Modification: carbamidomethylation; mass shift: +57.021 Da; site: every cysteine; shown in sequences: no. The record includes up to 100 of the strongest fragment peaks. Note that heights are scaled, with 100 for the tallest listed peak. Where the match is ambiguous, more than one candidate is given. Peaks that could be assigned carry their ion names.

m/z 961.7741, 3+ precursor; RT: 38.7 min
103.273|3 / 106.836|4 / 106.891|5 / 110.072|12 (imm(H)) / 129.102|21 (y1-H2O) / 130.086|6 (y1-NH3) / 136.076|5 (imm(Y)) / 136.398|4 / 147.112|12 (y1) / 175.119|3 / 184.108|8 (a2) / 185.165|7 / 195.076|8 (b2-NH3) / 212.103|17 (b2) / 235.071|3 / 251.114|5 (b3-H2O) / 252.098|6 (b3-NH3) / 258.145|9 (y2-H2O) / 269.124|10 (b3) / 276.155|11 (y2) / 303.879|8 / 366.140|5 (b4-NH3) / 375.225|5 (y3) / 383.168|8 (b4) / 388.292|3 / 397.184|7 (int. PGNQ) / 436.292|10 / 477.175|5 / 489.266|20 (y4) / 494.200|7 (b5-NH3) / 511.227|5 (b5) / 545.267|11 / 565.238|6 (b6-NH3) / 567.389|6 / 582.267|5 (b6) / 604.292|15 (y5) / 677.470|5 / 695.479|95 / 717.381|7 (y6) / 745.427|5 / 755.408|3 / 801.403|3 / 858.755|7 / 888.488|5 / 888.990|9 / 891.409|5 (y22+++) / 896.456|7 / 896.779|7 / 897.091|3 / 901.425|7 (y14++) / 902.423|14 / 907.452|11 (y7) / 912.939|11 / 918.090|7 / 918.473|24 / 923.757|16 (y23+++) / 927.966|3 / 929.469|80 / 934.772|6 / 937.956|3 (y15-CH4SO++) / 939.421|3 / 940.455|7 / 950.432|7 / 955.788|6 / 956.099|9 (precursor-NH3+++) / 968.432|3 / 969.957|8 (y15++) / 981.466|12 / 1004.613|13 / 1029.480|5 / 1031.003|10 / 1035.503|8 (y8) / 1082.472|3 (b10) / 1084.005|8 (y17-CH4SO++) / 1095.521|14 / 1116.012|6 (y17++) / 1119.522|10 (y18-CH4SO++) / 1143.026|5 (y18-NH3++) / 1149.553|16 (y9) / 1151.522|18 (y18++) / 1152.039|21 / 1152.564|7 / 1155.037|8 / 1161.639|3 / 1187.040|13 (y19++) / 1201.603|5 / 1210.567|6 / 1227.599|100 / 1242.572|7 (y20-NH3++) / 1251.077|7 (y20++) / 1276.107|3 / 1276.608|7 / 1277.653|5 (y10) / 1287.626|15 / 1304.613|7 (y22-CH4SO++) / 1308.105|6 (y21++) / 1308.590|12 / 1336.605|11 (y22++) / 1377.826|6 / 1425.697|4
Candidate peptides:
1) NPGNQAAYEHFETM[+15.9949]KNQW[+3.9949]IDNVEK - fairly confident
Modified residues: oxidation on M14 and oxidation to kynurenine on W18
Elemental formula: C124H183N35O43S
Theoretical neutral mass: 2882.2930 Da
Intensity explained: 39%
Bond coverage: 19 of 23
Source protein: Vinculin (VCL, P18206)
Taxon: Homo sapiens
Order not shown by the fragments: Y8-E9, F11-M14

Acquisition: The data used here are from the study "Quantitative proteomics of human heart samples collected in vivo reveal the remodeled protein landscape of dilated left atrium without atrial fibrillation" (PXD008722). Source species: Homo sapiens. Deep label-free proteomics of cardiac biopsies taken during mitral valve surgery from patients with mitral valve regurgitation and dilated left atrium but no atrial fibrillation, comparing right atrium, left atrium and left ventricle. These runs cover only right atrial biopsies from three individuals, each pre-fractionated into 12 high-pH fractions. Tissue homogenized, TCA precipitated, reduced/alkylated, Lys-C/trypsin in-solution digest, C18 SepPak desalting, high-pH reversed-phase prefractionation into 12 fractions; nano-LC C18 1 h gradient, Q Exactive HF, positive ESI, data-dependent Top12 HCD. Experimental condition: material: right atrium biopsy; clinical group: mitral valve regurgitation; fraction: 10. Enzymatic digestion was performed using trypsin. Fragmentation = HCD.